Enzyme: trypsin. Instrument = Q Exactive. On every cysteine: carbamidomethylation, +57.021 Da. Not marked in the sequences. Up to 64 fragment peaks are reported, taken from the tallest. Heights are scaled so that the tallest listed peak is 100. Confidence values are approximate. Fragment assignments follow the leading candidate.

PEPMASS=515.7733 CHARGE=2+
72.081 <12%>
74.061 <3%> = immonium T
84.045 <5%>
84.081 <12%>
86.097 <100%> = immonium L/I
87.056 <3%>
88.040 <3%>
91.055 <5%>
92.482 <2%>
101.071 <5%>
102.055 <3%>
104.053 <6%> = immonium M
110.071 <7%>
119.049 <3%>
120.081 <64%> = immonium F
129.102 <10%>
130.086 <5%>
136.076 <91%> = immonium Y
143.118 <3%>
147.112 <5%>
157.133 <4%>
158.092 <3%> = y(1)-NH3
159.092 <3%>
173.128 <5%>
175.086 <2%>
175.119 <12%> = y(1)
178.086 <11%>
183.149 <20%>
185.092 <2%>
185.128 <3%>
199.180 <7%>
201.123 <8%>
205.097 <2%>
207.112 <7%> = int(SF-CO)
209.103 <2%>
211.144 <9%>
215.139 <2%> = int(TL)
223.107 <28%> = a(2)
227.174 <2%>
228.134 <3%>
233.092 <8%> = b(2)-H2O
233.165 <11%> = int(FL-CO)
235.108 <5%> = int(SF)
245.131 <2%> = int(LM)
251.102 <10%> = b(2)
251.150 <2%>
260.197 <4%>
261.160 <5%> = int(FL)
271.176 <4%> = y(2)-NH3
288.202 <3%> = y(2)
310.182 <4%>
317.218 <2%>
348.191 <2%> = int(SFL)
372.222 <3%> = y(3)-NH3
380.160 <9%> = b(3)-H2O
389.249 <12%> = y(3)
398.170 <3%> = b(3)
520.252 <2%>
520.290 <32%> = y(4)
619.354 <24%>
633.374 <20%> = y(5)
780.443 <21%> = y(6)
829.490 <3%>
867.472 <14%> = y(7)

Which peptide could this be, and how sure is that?
YSFLMTLR, very strong